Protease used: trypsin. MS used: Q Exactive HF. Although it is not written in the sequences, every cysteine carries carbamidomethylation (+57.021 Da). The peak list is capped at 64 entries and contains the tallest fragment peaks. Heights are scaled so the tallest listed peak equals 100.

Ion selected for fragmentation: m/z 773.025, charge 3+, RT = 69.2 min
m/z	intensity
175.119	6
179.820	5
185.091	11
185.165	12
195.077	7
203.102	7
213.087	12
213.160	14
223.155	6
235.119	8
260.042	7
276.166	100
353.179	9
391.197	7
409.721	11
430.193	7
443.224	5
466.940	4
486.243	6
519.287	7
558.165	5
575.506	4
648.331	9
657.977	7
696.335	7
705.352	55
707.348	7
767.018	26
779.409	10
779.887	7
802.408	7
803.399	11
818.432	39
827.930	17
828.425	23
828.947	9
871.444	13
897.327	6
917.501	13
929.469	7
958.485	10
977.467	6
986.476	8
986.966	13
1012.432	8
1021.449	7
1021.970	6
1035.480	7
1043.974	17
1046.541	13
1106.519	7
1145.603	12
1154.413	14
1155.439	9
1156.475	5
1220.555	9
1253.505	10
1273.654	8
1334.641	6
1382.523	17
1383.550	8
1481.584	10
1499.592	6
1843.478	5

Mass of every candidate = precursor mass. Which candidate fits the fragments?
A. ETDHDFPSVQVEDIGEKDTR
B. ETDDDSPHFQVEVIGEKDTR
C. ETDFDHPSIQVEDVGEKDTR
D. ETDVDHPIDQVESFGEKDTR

B - ETDDDSPHFQVEVIGEKDTR. Matched b and y ions stand at 13 for A, 20 for B, 10 for C and 10 for D.

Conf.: very high
Ion assignments: 276.166: y2; 705.352: y6; 818.432: y7; 767.018: prec-H2O 3+; 828.425: y14 2+ M+1; 1043.974: y18 2+; 827.930: y14 2+; 213.160: int. VI; 871.444: y15 2+; 1046.541: y9; 917.501: y8; 213.087: b2-H2O; 1145.603: y10; 185.165: int. VI-CO; 185.091: int. SP; 409.721: y7 2+; 779.409: y13 2+; 1253.505: b11-H2O; 648.331: y5; 353.179: y6 2+; 1383.550: b12-NH3; 1012.432: b18-H2O 2+; 986.476: y17 2+; 1273.654: y11; 235.119: int. PH; 1035.480: y18-NH3 2+; 391.197: y3; 430.193: int. GEKD; 519.287: y4; 203.102: a2; 1021.449: b18 2+; 897.327: b8; 977.467: y17-H2O 2+; 175.119: y1; 558.165: b5-H2O